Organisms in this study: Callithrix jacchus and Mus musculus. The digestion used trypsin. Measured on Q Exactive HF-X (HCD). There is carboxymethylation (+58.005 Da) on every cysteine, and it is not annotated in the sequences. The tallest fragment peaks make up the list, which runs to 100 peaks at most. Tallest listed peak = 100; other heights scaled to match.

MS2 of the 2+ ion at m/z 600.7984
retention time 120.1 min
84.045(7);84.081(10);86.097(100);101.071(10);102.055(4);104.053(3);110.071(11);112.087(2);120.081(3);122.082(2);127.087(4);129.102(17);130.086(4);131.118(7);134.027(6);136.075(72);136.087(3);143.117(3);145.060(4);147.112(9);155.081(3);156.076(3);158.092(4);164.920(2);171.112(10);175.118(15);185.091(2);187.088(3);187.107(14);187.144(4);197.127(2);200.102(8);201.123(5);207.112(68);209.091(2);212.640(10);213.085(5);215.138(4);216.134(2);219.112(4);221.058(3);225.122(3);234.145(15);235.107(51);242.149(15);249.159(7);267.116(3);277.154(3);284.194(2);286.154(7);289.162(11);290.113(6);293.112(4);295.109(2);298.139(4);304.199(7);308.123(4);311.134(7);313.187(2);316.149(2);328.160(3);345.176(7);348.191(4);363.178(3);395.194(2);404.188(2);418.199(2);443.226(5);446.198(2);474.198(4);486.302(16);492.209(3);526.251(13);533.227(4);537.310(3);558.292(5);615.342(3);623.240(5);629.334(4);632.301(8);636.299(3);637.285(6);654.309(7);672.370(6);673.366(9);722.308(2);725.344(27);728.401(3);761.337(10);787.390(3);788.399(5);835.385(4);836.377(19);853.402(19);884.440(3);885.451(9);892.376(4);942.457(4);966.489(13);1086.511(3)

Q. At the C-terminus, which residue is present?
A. Lysine, written K.

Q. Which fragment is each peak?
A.
y1 +K	147.112
y2 +S	234.145
y4 +YE	526.251
y5 +Q	654.309
y6 +A	725.344
y6++	363.178
y7 +Q	853.402
y8 +I	966.489
b2 +AY	235.107
b3 +I	348.191
y1-H2O	129.102
y1-NH3	130.086
y2-H2O	216.134
y3-H2O	345.176
y5-H2O	636.299
y5-NH3	637.285
y7-H2O	835.385
y7-NH3	836.377
y7-H2O++	418.199
a2	207.112
internal-QA	200.102
internal-IQ	242.149
internal-YI-CO	249.159
internal-YI	277.154
internal-YE	293.112
internal-IQA	313.187
internal-QAQ	328.160
internal-AQYE	492.209
immonium E-H2O	84.045
immonium K-NH3	84.081
immonium L/I	86.097
immonium Q	101.071
immonium E	102.055
immonium Y	136.075

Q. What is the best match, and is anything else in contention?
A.
- AYIQAQYESK (confident, 99%)

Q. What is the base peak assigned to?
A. At m/z 86.097: immonium L/I, corresponding to the immonium ion of leucine or isoleucine.